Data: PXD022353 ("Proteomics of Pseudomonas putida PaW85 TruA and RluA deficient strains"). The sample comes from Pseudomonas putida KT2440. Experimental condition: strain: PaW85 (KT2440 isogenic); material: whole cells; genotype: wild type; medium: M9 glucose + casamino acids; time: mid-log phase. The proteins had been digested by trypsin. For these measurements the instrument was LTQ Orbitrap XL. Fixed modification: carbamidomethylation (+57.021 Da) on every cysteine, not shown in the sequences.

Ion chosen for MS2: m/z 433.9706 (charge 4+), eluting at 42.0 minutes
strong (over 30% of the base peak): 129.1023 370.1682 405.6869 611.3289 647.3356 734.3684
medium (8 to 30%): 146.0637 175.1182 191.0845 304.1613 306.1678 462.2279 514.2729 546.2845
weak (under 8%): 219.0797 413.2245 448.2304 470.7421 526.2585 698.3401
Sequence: RMDHAQALQAPTTHR - 99%
Elemental formula: C71H117N27O22S
Calculated monoisotopic mass: 1731.8587 Da
Error: -3.1 ppm
Share of listed intensity explained: 50%
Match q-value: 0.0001
Order not fixed by the main ion series: R1-Q6, T13-H14
Labelled peaks: 175.1182 y1, 306.1678 y5++, 370.1682 b6++, 405.6869 b7++, 413.2245 y3, 462.2279 b8++, 514.2729 y4, 526.2585 b9++, 611.3289 y5